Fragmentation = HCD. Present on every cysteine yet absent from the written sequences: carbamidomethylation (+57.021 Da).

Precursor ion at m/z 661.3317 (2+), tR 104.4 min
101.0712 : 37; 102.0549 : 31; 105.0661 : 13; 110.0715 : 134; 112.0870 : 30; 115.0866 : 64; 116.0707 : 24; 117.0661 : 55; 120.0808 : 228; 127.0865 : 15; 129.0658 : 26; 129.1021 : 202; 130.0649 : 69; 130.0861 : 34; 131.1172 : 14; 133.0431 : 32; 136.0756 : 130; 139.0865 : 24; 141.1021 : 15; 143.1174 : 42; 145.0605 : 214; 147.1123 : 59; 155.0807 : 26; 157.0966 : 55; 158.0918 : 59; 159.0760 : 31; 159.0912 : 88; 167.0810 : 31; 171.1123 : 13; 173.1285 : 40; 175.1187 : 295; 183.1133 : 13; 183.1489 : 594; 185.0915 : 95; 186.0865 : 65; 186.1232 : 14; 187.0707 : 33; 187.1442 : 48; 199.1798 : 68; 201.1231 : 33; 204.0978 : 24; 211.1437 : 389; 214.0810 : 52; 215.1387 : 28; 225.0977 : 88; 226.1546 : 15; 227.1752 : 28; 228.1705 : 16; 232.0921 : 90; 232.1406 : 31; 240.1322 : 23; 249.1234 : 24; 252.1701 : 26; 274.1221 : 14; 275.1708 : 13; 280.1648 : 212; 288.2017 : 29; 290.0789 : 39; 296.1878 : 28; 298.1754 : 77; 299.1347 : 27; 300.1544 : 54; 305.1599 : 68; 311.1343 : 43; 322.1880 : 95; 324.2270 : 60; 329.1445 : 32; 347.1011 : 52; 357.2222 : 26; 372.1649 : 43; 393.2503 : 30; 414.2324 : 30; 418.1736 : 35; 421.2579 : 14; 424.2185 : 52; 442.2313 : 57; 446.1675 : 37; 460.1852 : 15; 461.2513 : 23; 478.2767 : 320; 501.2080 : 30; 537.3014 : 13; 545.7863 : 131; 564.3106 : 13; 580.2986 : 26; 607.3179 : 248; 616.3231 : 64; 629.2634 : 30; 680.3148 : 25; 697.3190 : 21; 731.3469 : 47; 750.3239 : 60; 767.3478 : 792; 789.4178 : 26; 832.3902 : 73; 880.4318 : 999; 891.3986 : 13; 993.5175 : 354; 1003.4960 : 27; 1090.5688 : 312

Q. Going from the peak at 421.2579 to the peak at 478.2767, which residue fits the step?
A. The spacing of 57.0188 matches glycine (G), whose residue mass is 57.0215.

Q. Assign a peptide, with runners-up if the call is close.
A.
#1 SGSPLLCEGVFR (almost certain, 99%)

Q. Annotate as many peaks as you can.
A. y1+ = 175.1187; y2+ = 322.1880; y3+ = 421.2579; y4+ = 478.2767; y5+ = 607.3179; y6+ = 767.3478; y7+ = 880.4318; y8+ = 993.5175; y9+ = 1090.5688; y9++ = 545.7863; b2+ = 145.0605; b3+ = 232.0921; b4+ = 329.1445; b5+ = 442.2313; y1-NH3+ = 158.0918; y2-NH3+ = 305.1599; y4-NH3+ = 461.2513; y6-NH3+ = 750.3239; y10-H2O++ = 580.2986; b3-H2O+ = 214.0810; b4-H2O+ = 311.1343; b5-H2O+ = 424.2185; b6-H2O+ = 537.3014; a2+ = 117.0661; a3+ = 204.0978; a5+ = 414.2324; int GV-CO = 129.1021; int GV = 157.0966; int EG-CO = 159.0760; int SP-H2O = 167.0810; int PL-CO = 183.1489; int SP = 185.0915; int EG = 187.0707; int LL-CO = 199.1798; int PL = 211.1437; int LL = 227.1752; int LC = 274.1221; int SPL-H2O = 280.1648; int CE = 290.0789; int SPL = 298.1754; int PLL = 324.2270; int CEG = 347.1011; int CEGV = 446.1675; int LCEG = 460.1852; Imm-E = 102.0549; Imm-R-NH3 = 112.0870; Imm-F = 120.0808; Imm-C(cam) = 133.0431

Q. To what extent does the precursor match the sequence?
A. Using the theoretical m/z of 661.3321, one obtains an error of -0.6 ppm.

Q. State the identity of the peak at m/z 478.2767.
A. You are looking at y4+ at m/z 478.2767, which corresponds to the last 4 residues (GVFR), charge 1+.

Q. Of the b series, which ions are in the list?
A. b2, b3, b4 and b5.

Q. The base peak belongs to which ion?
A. At m/z 880.4318: y7+, corresponding to the last 7 residues (LCEGVFR), charge 1+.